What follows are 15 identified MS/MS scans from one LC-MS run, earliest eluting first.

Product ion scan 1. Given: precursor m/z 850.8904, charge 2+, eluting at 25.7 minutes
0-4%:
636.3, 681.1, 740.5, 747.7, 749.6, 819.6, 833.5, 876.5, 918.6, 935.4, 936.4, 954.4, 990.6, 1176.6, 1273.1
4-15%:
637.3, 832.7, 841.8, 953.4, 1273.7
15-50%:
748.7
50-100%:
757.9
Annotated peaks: 819.6 -> y8; 876.5 -> y9; 990.6 -> y10; 1273.7 -> y13; 637.3 -> y13++; 681.1 -> y14++; 757.9 -> y16++; 953.4 -> b11; 935.4 -> b11-H2O; 748.7 -> y7 or y16-H2O++; 954.4 -> b11 isotope
Putative peptide: GEPGSPGENGAPGQMGPR(+6.02)
Confidence: 90%
Molecular formula: C62[13C]6H107N23O26S
Theoretical neutral mass: 1699.7680 Da
Error: -1.0 ppm

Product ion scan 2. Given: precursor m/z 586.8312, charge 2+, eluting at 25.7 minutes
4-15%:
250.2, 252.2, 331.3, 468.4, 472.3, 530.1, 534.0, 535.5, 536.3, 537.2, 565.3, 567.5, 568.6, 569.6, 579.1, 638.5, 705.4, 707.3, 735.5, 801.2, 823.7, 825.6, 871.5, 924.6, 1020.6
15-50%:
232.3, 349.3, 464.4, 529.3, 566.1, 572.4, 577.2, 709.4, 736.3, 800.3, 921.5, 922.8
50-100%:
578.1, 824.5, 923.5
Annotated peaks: 252.2 -> y2; 468.4 -> y4; 567.5 -> y5; 638.5 -> y6; 709.4 -> y7; 824.5 -> y8; 923.5 -> y9; 529.3 -> y10++; 250.2 -> b2; 349.3 -> b3; 464.4 -> b4; 535.5 -> b5; 705.4 -> b7; 921.5 -> b9; 1020.6 -> b10; 232.3 -> b2-H2O; 331.3 -> b3-H2O; 578.1 -> precursor-H2O++; 825.6 -> y8 isotope; 924.6 -> y9 isotope
Putative peptide: DK(+6.02)VDAAVSEVK(+6.02)
Confidence: 99%
Molecular formula: C37[13C]12H85N13O19
Theoretical neutral mass: 1171.6487 Da
Error: -0.7 ppm

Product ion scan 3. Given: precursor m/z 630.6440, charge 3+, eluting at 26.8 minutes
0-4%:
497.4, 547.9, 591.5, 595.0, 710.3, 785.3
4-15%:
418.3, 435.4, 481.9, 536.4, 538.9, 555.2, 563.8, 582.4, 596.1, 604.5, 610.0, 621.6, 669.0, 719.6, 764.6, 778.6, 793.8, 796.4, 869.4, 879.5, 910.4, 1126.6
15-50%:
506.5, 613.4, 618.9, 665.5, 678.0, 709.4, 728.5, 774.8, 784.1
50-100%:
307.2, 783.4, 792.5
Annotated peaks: 307.2 -> y3; 435.4 -> y4; 536.4 -> y5; 665.5 -> y6; 764.6 -> y7; 879.5 -> y8; 547.9 -> y10++; 591.5 -> y11++; 596.1 -> b5; 709.4 -> b6; 796.4 -> b7; 910.4 -> b8; 506.5 -> b9++; 1126.6 -> b10; 563.8 -> b10++; 613.4 -> b11++; 678.0 -> b12++; 728.5 -> b13++; 792.5 -> b14++; 869.4 -> b16++; 418.3 -> y4-NH3; 481.9 -> y9-H2O++; 538.9 -> y10-H2O++; 582.4 -> y11-H2O++; 497.4 -> b9-H2O++; 604.5 -> b11-H2O++; 669.0 -> b12-H2O++; 719.6 -> b13-H2O++; 783.4 -> b14-H2O++; 555.2 -> b10-H2O++ or b10-NH3++; 710.3 -> b6 isotope
Putative peptide: HEVTEISNTDVETQPGK(+6.02)
Confidence: 99%
Molecular formula: C72[13C]6H126N22O32
Theoretical neutral mass: 1888.9110 Da
Error: -0.4 ppm

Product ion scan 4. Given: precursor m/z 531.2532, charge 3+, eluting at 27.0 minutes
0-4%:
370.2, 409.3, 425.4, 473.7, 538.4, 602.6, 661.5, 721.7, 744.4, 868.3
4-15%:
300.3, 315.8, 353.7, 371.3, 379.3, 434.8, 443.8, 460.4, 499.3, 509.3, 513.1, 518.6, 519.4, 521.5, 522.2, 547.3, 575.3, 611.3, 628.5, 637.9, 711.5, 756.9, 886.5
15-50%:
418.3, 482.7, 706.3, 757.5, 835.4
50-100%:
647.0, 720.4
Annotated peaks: 300.3 -> y2; 371.3 -> y3; 499.3 -> y4; 628.5 -> y5; 757.5 -> y6; 379.3 -> y6++; 886.5 -> y7; 443.8 -> y7++; 509.3 -> y8++; 460.4 -> b4; 575.3 -> b5; 353.7 -> b6++; 835.4 -> b7; 418.3 -> b7++; 482.7 -> b8++; 547.3 -> b9++; 647.0 -> b11++; 720.4 -> b12++; 711.5 -> b12-H2O++; 611.3 -> b10++ or y5-NH3; 706.3 -> b6 or y12-H2O++
Putative peptide: R(+6.02)PAEDMEEEQAFK(+6.02)
Confidence: 99%
Molecular formula: C54[13C]12H102N18O25S
Theoretical neutral mass: 1590.7387 Da
Error: -0.6 ppm

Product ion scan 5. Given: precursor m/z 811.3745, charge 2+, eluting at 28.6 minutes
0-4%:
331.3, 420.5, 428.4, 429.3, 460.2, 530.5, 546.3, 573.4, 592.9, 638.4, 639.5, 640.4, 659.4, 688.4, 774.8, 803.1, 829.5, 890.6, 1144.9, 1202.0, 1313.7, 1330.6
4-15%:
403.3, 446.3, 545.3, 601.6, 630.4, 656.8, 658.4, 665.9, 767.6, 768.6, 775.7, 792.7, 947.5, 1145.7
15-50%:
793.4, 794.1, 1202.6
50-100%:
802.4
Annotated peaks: 429.3 -> y3; 530.5 -> y4; 601.6 -> y5; 688.4 -> y6; 775.7 -> y7; 890.6 -> y8; 947.5 -> y9; 1145.7 -> y11; 573.4 -> y11++; 1202.6 -> y12; 1330.6 -> y13; 665.9 -> y13++; 420.5 -> b3; 1313.7 -> y13-NH3; 656.8 -> y13-H2O++; 403.3 -> b3-NH3; 460.2 -> b4-NH3; 658.4 -> b6-NH3; 829.5 -> b8-H2O; 802.4 -> precursor-H2O++; 659.4 -> b6-NH3 isotope
Putative peptide: QYQGPTGDSSATFEK(+6.02)
Confidence: 99%
Molecular formula: C63[13C]6H102N18O27
Theoretical neutral mass: 1620.7363 Da
Error: -1.1 ppm

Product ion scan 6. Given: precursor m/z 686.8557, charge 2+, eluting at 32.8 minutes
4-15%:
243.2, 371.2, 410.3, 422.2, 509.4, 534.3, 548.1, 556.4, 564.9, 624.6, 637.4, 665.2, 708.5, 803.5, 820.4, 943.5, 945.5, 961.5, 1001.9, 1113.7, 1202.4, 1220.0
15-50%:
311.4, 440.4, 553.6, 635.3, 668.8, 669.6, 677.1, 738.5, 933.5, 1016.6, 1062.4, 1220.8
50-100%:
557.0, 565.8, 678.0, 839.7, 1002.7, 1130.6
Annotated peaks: 311.4 -> y3; 440.4 -> y4; 553.6 -> y5; 624.6 -> y6; 738.5 -> y7; 839.7 -> y8; 1002.7 -> y9; 1130.6 -> y10; 565.8 -> y10++; 243.2 -> b2; 371.2 -> b3; 534.3 -> b4; 635.3 -> b5; 820.4 -> b7; 933.5 -> b8; 1062.4 -> b9; 1220.8 -> b11; 422.2 -> y4-H2O; 557.0 -> y10-H2O++; 803.5 -> b7-NH3; 678.0 -> precursor-H2O++
Putative peptide: LEQYTNAIEGTK(+6.02)
Confidence: 99%
Molecular formula: C53[13C]6H95N15O22
Theoretical neutral mass: 1371.6977 Da
Error: -0.6 ppm

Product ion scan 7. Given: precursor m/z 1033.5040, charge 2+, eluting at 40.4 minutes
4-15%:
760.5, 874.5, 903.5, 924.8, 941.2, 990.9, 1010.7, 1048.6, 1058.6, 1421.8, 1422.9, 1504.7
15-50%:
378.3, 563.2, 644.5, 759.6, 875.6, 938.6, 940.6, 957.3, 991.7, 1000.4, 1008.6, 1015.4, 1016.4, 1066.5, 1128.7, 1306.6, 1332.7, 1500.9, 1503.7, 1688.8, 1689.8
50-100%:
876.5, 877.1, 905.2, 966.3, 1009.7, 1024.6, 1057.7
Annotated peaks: 378.3 -> y4; 563.2 -> y6; 903.5 -> y10; 1000.4 -> y11; 1057.7 -> y12; 1128.7 -> y13; 1332.7 -> y15; 1500.9 -> y17; 876.5 -> y20++; 905.2 -> y21++; 940.6 -> y22++; 938.6 -> b11; 1009.7 -> b12; 1066.5 -> b13; 1503.7 -> b18; 1688.8 -> b20; 991.7 -> b12-H2O; 1048.6 -> b13-H2O; 1024.6 -> precursor-H2O++; 1010.7 -> b12 isotope; 1058.6 -> y12 isotope; 1504.7 -> b18 isotope; 1689.8 -> b20 isotope
Putative peptide: GEAGPPGPAGFAGPPGADGQPGAK(+6.02)
Confidence: 90%
Molecular formula: C84[13C]6H134N26O30
Theoretical neutral mass: 2064.9960 Da
Error: -1.3 ppm

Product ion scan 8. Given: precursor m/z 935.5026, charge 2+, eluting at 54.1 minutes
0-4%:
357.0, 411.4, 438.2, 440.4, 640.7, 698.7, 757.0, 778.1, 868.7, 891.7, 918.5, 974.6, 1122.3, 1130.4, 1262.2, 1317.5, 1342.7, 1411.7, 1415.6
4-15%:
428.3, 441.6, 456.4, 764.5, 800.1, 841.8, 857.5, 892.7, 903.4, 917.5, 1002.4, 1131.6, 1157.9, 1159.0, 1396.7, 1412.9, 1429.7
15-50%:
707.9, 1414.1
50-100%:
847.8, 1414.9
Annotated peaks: 903.4 -> y8; 1131.6 -> y10; 1414.9 -> y13; 707.9 -> y13++; 764.5 -> y14++; 800.1 -> y15++; 857.5 -> y16++; 456.4 -> b5; 868.7 -> b9; 1429.7 -> b14; 1396.7 -> y13-H2O; 438.2 -> b5-H2O; 1411.7 -> b14-H2O; 428.3 -> a5
Putative peptide: VGDAIPSVEVFEGEPGK(+6.02)K(+6.02)
Confidence: 99%
Molecular formula: C71[13C]12H132N20O28
Theoretical neutral mass: 1868.9923 Da
Error: -0.9 ppm

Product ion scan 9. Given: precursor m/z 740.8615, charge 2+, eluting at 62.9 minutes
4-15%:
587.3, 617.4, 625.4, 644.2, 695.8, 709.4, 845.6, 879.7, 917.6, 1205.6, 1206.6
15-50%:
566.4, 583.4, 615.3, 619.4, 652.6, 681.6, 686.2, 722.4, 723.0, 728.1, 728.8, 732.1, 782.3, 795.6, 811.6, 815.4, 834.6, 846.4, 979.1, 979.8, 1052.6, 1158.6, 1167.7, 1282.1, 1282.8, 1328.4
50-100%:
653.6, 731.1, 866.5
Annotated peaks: 566.4 -> y5; 681.6 -> y6; 795.6 -> y7; 866.5 -> y8; 1052.6 -> y9; 1167.7 -> y10; 1282.8 -> y11; 615.3 -> b5; 686.2 -> b6; 1158.6 -> b10; 587.3 -> a5
Putative peptide: VVDDWANDGWGLK(+6.02)
Confidence: 99%
Molecular formula: C61[13C]6H95N17O21
Theoretical neutral mass: 1479.7090 Da
Error: -0.4 ppm

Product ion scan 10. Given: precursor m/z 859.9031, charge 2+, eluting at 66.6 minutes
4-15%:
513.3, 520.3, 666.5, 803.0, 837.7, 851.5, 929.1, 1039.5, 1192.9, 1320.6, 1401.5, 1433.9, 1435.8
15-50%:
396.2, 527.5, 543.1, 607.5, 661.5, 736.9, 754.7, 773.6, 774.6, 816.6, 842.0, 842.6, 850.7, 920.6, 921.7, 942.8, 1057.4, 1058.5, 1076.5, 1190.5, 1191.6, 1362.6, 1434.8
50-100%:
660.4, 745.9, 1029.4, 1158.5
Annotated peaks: 520.3 -> y4; 607.5 -> y5; 754.7 -> y6; 942.8 -> y8; 1029.4 -> y9; 1158.5 -> y10; 1362.6 -> y12; 745.9 -> y13++; 396.2 -> b4-H2O
Putative peptide: EVQGFESSTFSGYFK(+6.02)
Confidence: 99%
Molecular formula: C73[13C]6H109N17O26
Theoretical neutral mass: 1717.7931 Da
Error: -0.8 ppm

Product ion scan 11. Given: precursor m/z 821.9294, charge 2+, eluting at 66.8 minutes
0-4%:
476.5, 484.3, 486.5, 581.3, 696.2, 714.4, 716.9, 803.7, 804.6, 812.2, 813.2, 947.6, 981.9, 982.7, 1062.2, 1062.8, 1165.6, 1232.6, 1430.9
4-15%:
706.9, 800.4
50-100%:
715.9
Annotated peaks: 800.4 -> y7; 947.6 -> y8; 1062.8 -> y9; 1430.9 -> y13; 715.9 -> y13++; 706.9 -> y13-H2O++
Putative peptide: LVPTGLDFGQEGFTR(+6.02)
Confidence: 90%
Molecular formula: C68[13C]6H113N19O23
Theoretical neutral mass: 1641.8458 Da
Error: -0.9 ppm

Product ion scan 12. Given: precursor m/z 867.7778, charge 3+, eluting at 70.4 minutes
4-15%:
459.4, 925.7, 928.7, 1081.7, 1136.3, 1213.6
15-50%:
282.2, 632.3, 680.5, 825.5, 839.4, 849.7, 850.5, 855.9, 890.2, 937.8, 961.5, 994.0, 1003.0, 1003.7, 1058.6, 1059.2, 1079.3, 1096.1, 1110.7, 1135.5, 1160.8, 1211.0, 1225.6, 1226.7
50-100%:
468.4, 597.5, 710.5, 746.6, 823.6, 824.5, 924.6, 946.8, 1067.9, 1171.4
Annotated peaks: 282.2 -> y2; 468.4 -> y4; 597.5 -> y5; 710.5 -> y6; 823.6 -> y7; 924.6 -> y8; 1110.7 -> y9; 1225.6 -> y10; 961.5 -> y16++; 1079.3 -> y18++; 1135.5 -> y19++; 1171.4 -> y20++; 680.5 -> b6; 632.3 -> b11++; 746.6 -> b13++; 890.2 -> b15++; 946.8 -> b16++; 1003.0 -> b17++; 1067.9 -> b18++; 1096.1 -> b19++; 1160.8 -> b20++; 937.8 -> b16-H2O++; 1058.6 -> b18-H2O++; 839.4 -> b14++ or y14-H2O++; 824.5 -> y7 isotope; 925.7 -> y8 isotope; 1226.7 -> y10 isotope
Putative peptide: YPALTK(+6.02)PENQDIDWTLLEGETR(+6.02)
Confidence: 99%
Molecular formula: C103[13C]12H177N29O39
Theoretical neutral mass: 2600.3161 Da
Error: -1.7 ppm

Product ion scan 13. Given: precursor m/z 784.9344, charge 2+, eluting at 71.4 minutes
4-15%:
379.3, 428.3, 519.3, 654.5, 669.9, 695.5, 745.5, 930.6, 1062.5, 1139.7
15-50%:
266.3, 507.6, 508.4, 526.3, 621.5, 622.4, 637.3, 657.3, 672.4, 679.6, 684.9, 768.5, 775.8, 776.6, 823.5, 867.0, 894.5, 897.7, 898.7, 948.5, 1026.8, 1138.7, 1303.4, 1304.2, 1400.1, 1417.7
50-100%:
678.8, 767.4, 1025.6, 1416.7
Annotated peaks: 266.3 -> y2; 379.3 -> y3; 621.5 -> y5; 897.7 -> y7; 1025.6 -> y8; 1138.7 -> y9; 669.9 -> y11++; 672.4 -> b6; 948.5 -> b8; 1062.5 -> b9; 1416.7 -> b12; 526.3 -> b5-H2O; 767.4 -> b7-H2O; 775.8 -> precursor-H2O++; 622.4 -> y5 isotope; 768.5 -> b7-H2O isotope; 898.7 -> y7 isotope; 1026.8 -> y8 isotope; 1139.7 -> y9 isotope; 1417.7 -> b12 isotope
Putative peptide: TEEALQLYNQIIK(+6.02)
Confidence: 99%
Molecular formula: C64[13C]6H115N17O23
Theoretical neutral mass: 1567.8553 Da
Error: -0.7 ppm

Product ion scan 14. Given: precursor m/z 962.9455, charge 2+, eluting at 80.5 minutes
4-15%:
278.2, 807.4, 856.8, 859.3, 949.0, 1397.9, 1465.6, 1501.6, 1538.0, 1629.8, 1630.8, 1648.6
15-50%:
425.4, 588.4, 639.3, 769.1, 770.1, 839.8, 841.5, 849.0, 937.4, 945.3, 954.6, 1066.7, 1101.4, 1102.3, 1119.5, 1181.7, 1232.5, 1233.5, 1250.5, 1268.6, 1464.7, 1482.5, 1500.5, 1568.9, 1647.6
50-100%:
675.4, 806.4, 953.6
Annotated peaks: 278.2 -> y2; 425.4 -> y3; 588.4 -> y4; 675.4 -> y5; 806.4 -> y6; 953.6 -> y7; 1066.7 -> y8; 1181.7 -> y9; 1268.6 -> y10; 1397.9 -> y11; 1568.9 -> y13; 849.0 -> y14++; 859.3 -> b8; 1119.5 -> b10; 1250.5 -> b11; 1500.5 -> b13; 1647.6 -> b14; 639.3 -> b6-H2O; 841.5 -> b8-H2O; 1101.4 -> b10-H2O; 1232.5 -> b11-H2O; 1482.5 -> b13-H2O; 1629.8 -> b14-H2O; 807.4 -> y6 isotope; 954.6 -> y7 isotope; 1102.3 -> b10-H2O isotope; 1501.6 -> b13 isotope; 1630.8 -> b14-H2O isotope; 1648.6 -> b14 isotope
Putative peptide: EVQGNESDLFMSYFPR(+6.02)
Confidence: 99%
Molecular formula: C79[13C]6H123N21O28S
Theoretical neutral mass: 1923.8768 Da
Error: -0.2 ppm

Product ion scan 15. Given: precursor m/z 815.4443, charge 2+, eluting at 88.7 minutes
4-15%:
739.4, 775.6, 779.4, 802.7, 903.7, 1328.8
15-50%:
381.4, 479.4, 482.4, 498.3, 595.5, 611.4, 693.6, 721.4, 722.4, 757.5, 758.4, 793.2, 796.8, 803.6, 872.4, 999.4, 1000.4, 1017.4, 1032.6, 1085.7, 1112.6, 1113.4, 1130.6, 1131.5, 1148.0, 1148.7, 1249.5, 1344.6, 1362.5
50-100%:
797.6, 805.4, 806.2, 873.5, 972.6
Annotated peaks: 381.4 -> y3; 482.4 -> y4; 595.5 -> y5; 873.5 -> y7; 972.6 -> y8; 1085.7 -> y9; 1328.8 -> y11; 721.4 -> y12++; 757.5 -> b7; 872.4 -> b8; 1148.7 -> b10; 739.4 -> b7-H2O; 1130.6 -> b10-H2O; 806.2 -> precursor-H2O++
Putative peptide: STLNELVDYITISR(+6.02)
Confidence: 99%
Molecular formula: C65[13C]6H118N18O25
Theoretical neutral mass: 1628.8717 Da
Error: +1.5 ppm

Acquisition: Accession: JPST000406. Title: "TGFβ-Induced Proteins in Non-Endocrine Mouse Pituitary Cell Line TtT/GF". Taxonomy: Mus musculus. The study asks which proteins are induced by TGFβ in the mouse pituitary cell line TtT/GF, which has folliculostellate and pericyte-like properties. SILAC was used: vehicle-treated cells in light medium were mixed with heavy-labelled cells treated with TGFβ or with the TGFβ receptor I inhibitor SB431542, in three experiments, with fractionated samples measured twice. Proteolysis: trypsin. The peptides were measured on LTQ Orbitrap. Fragment masses are of low resolution, good to about 0.5 m/z.